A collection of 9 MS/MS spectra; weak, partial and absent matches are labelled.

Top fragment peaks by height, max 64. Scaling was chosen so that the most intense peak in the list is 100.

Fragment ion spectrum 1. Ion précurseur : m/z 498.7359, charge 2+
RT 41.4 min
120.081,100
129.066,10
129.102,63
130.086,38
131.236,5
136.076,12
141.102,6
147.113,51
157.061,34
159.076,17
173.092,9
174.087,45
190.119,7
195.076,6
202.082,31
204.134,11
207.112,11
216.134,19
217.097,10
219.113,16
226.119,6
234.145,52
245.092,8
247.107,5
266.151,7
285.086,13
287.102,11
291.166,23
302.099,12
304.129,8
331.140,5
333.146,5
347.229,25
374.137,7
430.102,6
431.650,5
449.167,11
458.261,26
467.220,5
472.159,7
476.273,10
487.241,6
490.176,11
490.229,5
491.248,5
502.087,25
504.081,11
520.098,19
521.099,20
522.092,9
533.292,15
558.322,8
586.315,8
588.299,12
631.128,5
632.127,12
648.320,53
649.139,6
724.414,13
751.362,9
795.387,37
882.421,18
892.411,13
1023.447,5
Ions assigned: {"120.081": "imm(F)", "129.102": "y1-H2O", "130.086": "y1-NH3", "147.113": "y1", "174.087": "a2", "202.082": "b2", "216.134": "y2-H2O", "234.145": "y2", "302.099": "int. D[Carbamidomethyl]E", "331.140": "b3-H2O", "347.229": "y3", "449.167": "int. FD[Carbamidomethyl]E", "458.261": "y4-H2O", "476.273": "y4", "648.320": "y5", "795.387": "y6", "882.421": "y7"}
Potential peptides:
#1 NSFD[Carbamidomethyl]ELSK	weak, 45%
#2 NSFDE[Carbamidomethyl]LSK	very weak, 25%

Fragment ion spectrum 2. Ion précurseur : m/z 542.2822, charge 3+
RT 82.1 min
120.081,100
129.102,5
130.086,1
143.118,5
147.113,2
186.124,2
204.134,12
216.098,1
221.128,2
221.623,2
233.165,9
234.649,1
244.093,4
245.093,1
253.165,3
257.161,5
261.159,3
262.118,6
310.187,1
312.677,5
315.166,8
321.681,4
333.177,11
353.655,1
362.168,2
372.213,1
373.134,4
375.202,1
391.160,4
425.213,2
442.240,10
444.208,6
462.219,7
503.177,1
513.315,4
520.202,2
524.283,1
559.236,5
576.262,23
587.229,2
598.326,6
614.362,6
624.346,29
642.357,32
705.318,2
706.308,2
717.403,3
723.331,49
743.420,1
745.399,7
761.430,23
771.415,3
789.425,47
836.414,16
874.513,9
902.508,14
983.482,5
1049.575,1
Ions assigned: {"120.081": "imm(F)", "129.102": "y1-H2O", "130.086": "y1-NH3", "143.118": "a1", "147.113": "y1", "186.124": "y2-H2O", "204.134": "y2", "216.098": "int. NE-CO", "221.623": "b3^2", "233.165": "int. FL-CO", "244.093": "int. NE", "261.159": "int. FL", "262.118": "int. FN", "310.187": "b2-NH3", "312.677": "b5-H2O^2", "315.166": "y3-H2O", "321.681": "b5^2", "333.177": "y3", "353.655": "y6-NH3^2", "362.168": "y6^2", "373.134": "int. NEE", "375.202": "int. LFN", "391.160": "int. FNE", "425.213": "b3-NH3", "442.240": "b3", "444.208": "y4-H2O", "462.219": "y4", "520.202": "int. FNEE", "524.283": "b4-NH3", "559.236": "y5-NH3", "576.262": "y5", "614.362": "a5", "624.346": "b5-H2O", "642.357": "b5", "705.318": "y6-H2O", "706.308": "y6-NH3", "723.331": "y6", "761.430": "a6", "771.415": "b6-H2O", "789.425": "b6", "836.414": "y7", "874.513": "a7", "902.508": "b7", "983.482": "y8", "1049.575": "b8"}
Potential peptides:
#1 [Carbamidomethyl]-IRDVTFLFNEEGK	moderate, 70%

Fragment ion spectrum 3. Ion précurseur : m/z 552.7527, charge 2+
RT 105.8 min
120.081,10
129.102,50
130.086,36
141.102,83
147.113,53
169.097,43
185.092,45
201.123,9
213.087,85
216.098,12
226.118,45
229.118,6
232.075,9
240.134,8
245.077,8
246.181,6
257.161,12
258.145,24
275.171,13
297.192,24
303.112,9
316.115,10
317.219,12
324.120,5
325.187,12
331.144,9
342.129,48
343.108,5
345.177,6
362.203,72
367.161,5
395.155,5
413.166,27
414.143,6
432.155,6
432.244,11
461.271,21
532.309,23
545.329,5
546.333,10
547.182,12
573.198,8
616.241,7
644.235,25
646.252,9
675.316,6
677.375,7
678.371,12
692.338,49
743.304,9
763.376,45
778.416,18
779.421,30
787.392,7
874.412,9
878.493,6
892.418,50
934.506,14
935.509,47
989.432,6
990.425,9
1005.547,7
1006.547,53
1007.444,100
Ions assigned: {"129.102": "y1-H2O", "130.086": "y1-NH3", "147.113": "y1", "185.092": "a2", "213.087": "b2", "216.098": "int. SQ", "232.075": "int. AC[Carbamidomethyl]", "245.077": "int. DE", "257.161": "y2-H2O", "258.145": "y2-NH3", "275.171": "y2", "303.112": "int. AC[Carbamidomethyl]A", "316.115": "int. DEA", "324.120": "b3-H2O", "331.144": "int. C[Carbamidomethyl]AV", "342.129": "b3", "345.177": "y3-NH3", "362.203": "y3", "395.155": "b4-H2O", "413.166": "b4", "432.155": "int. EAC[Carbamidomethyl]A", "461.271": "y4", "532.309": "y5", "573.198": "b5", "616.241": "a6", "644.235": "b6", "675.316": "y6-NH3", "692.338": "y6", "743.304": "b7", "763.376": "y7", "874.412": "y8-H2O", "892.418": "y8", "989.432": "y9-H2O", "990.425": "y9-NH3", "1007.444": "y9"}
Potential peptides:
#1 PDEAC[Carbamidomethyl]AVSQK	very strong, 99%

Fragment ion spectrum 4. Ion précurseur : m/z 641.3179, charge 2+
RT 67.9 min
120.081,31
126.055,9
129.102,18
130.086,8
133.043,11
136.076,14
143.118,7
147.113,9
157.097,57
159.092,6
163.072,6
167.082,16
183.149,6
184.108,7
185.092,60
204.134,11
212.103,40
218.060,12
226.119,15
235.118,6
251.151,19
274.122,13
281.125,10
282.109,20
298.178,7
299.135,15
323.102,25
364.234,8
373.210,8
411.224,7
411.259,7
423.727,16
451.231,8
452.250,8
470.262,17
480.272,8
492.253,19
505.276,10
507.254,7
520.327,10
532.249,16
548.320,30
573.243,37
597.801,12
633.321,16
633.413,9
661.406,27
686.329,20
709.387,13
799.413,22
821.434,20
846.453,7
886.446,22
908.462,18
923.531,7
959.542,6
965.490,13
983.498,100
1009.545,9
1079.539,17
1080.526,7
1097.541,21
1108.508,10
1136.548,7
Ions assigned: {"133.043": "imm(C(cam))", "157.097": "a2", "163.072": "y2", "167.082": "b2-H2O", "184.108": "int. PN-CO", "185.092": "b2", "212.103": "int. PN", "218.060": "int. C[Carbamidomethyl]G", "251.151": "int. LH", "274.122": "int. LC[Carbamidomethyl]", "281.125": "b3-H2O", "282.109": "b3-NH3", "298.178": "int. PSL", "299.135": "b3", "323.102": "y3", "364.234": "int. LLH", "411.259": "int. PSLL", "423.727": "b8^2", "480.272": "b9^2", "492.253": "y9^2", "548.320": "int. PSLLH", "573.243": "y5", "597.801": "y11^2", "661.406": "int. PSLLHL", "686.329": "y6", "709.387": "b7", "799.413": "y7", "846.453": "b8", "886.446": "y8", "965.490": "y9-H2O", "983.498": "y9", "1079.539": "y10-H2O", "1097.541": "y10"}
Potential peptides:
#1 SPNPSLLHLC[Carbamidomethyl]GS	very strong, 99%

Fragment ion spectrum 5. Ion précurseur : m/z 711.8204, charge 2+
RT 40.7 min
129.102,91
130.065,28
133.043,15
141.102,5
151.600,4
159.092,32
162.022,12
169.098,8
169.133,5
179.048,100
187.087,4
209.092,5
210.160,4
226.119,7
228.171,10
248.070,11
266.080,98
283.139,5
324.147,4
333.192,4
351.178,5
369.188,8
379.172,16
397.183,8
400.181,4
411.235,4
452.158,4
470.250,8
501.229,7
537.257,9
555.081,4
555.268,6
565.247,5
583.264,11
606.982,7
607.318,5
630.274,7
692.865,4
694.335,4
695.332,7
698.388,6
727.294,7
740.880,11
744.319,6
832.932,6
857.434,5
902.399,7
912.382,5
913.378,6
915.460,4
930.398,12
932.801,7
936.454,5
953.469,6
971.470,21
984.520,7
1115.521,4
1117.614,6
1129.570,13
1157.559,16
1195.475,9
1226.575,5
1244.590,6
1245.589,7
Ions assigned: {"133.043": "imm(C(cam))", "159.092": "imm(W)", "179.048": "y1", "210.160": "b2-H2O", "228.171": "b2", "248.070": "y2-H2O", "266.080": "y2", "400.181": "int. PTSN", "452.158": "y3", "501.229": "int. PTSNT", "630.274": "int. PTSNTE", "857.434": "b8", "953.469": "b10-H2O", "971.470": "b10", "1129.570": "a11", "1157.559": "b11", "1195.475": "y11", "1226.575": "b12-H2O", "1244.590": "b12", "1245.589": "b12 isotope"}
Potential peptides:
#1 KVPTSNTEGGWSC[Carbamidomethyl]	strong, 85%

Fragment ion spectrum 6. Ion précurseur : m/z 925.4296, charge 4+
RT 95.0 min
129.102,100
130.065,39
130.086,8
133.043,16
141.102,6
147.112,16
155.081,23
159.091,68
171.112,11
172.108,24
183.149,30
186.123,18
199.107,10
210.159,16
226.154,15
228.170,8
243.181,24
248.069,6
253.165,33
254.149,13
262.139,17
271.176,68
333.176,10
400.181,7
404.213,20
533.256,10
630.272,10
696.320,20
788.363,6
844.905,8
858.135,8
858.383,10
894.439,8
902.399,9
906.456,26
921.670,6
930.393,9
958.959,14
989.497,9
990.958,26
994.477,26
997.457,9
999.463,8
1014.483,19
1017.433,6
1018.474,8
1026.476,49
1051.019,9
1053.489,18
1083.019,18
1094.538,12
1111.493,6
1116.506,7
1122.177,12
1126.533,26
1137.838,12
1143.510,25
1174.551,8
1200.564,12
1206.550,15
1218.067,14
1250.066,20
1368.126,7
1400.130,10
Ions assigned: {"129.102": "y1-H2O", "130.086": "y1-NH3", "133.043": "imm(C(cam))", "147.112": "y1", "159.091": "imm(W)", "171.112": "int. PT-CO", "172.108": "b1", "199.107": "int. PT", "243.181": "a2", "248.069": "int. SC[Carbamidomethyl]", "253.165": "b2-H2O", "254.149": "b2-NH3", "262.139": "y2", "271.176": "b2", "333.176": "y3", "400.181": "int. PTSN", "404.213": "y4", "533.256": "y5", "630.272": "int. PTSNTE", "696.320": "y6", "788.363": "y13^2", "844.905": "y14^2", "906.456": "y8", "958.959": "y16-CH4SO^2", "989.497": "y9-CH4SO", "990.958": "y16^2", "994.477": "y17-CH4SO^2", "997.457": "b10-NH3", "1014.483": "b10", "1026.476": "y17^2", "1051.019": "y18-CH4SO^2", "1053.489": "y9", "1083.019": "y18^2", "1094.538": "y19-CH4SO^2", "1126.533": "y19^2", "1143.510": "y30^3", "1174.551": "y20-CH4SO^2", "1200.564": "b11", "1206.550": "y20^2", "1218.067": "y21-CH4SO^2", "1250.066": "y21^2", "1368.126": "y24-CH4SO^2", "1400.130": "y24^2"}
Potential peptides:
#1 [Carbamyl]-KVPTSNTEGGWSC[Carbamidomethyl]SLAEYIRHNDM[Oxidation]PIYEAADK	strong, 90%

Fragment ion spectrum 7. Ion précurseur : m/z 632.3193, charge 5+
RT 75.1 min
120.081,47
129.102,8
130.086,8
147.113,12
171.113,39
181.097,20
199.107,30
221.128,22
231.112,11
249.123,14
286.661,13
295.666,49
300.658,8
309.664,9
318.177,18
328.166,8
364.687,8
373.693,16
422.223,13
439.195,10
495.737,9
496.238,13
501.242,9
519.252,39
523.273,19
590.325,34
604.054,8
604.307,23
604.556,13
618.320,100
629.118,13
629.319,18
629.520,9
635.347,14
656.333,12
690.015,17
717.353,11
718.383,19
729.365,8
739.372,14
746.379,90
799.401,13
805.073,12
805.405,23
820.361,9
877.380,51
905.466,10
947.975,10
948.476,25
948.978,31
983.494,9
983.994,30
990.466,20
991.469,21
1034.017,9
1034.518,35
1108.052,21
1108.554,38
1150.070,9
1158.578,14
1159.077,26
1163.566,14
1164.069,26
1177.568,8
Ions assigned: {"120.081": "imm(F)", "129.102": "y1-H2O", "130.086": "y1-NH3", "147.113": "y1", "171.113": "int. LG", "181.097": "int. PT-H2O", "199.107": "int. PT", "221.128": "int. TF-CO", "231.112": "int. TF-H2O", "249.123": "int. TF", "300.658": "b6-H2O^2", "309.664": "b6^2", "364.687": "b7-H2O^2", "373.693": "b7^2", "422.223": "y4", "439.195": "y9^2", "495.737": "y10^2", "501.242": "b5-H2O", "519.252": "b5", "523.273": "y5", "590.325": "a6", "618.320": "b6", "717.353": "y7", "718.383": "a7", "746.379": "b7", "820.361": "y8", "877.380": "y9", "947.975": "y18^2", "983.494": "y19^2", "990.466": "y10", "991.469": "y10 isotope", "1034.017": "y20^2"}
Potential peptides:
#1 SSRTSVQPTFTASQYRALSVLGCGHTSSTK	strong, 90%

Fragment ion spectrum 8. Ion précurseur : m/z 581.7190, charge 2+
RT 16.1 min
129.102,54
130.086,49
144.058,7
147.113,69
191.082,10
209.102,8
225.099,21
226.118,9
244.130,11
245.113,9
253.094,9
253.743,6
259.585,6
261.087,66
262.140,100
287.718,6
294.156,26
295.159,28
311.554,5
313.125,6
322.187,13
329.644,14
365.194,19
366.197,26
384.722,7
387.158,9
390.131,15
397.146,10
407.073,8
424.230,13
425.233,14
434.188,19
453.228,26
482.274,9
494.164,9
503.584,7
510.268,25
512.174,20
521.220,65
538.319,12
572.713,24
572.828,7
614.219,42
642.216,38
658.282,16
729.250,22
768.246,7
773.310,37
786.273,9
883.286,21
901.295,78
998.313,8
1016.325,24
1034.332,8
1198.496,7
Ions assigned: {"129.102": "y1-H2O", "130.086": "y1-NH3", "147.113": "y1", "225.099": "int. HS", "244.130": "y2-H2O", "245.113": "y2-NH3", "253.094": "int. DH", "261.087": "b2", "262.140": "y2", "329.644": "y6^2", "387.158": "y7^2", "390.131": "b3", "397.146": "int. DHSG", "434.188": "y4", "521.220": "y5", "572.713": "precursor-H2O^2", "614.219": "a5", "642.216": "b5", "658.282": "y6", "729.250": "b6", "773.310": "y7", "786.273": "b7", "883.286": "b8-H2O", "901.295": "b8", "998.313": "b9-H2O", "1016.325": "b9"}
Potential peptides:
#1 YD[Dehydrated]EDHSGDDK	strong, 85%

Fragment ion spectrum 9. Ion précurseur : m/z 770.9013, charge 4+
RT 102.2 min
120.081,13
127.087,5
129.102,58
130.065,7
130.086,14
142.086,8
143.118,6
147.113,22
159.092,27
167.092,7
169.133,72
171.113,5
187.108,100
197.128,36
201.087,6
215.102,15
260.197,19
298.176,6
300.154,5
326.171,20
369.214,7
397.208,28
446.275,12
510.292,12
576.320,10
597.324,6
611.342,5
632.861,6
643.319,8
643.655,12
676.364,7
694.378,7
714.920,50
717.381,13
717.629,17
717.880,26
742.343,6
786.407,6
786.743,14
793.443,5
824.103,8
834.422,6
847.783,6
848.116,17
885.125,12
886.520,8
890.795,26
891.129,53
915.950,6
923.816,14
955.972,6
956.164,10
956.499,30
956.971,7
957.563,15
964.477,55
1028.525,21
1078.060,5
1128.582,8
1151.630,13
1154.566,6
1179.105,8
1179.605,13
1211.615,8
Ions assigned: {"129.102": "y1-H2O", "130.086": "y1-NH3", "147.113": "y1", "159.092": "imm(W)", "169.133": "int. VP-CO", "187.108": "a2", "197.128": "int. VP", "201.087": "int. EA", "215.102": "b2", "260.197": "y2", "300.154": "int. VEA", "326.171": "int. PVE", "397.208": "int. PVEA", "446.275": "y3", "510.292": "int. PVEAL", "576.320": "y9^2", "611.342": "int. PVEALT", "632.861": "y10^2", "643.319": "y15^3", "643.655": "y15^3 isotope", "717.381": "y24^4", "717.629": "y24^4 isotope", "717.880": "y24^4 2nd isotope", "786.407": "y19^3", "786.743": "y19^3 isotope", "824.103": "y20^3", "834.422": "y13^2", "847.783": "y21^3", "848.116": "y21^3 isotope", "886.520": "y7", "890.795": "y22^3", "891.129": "y22^3 isotope", "915.950": "y14^2", "923.816": "y23^3", "955.972": "y15-NH3^2", "956.164": "y24^3", "956.499": "y24^3 isotope", "956.971": "b17-NH3^2", "964.477": "y15^2", "1028.525": "y16^2", "1078.060": "y17^2", "1128.582": "y18^2", "1151.630": "y9", "1179.105": "y19^2", "1179.605": "y19^2 isotope"}
Potential peptides:
#1 DVPVEALTTVKPYC[Carbamidomethyl]NEIH[Carbamidomethyl]AQAQLWLK	moderate, 75%

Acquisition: The peptides come from proteins digested with trypsin. Fragmentation: HCD; instrument: Orbitrap Exploris 480.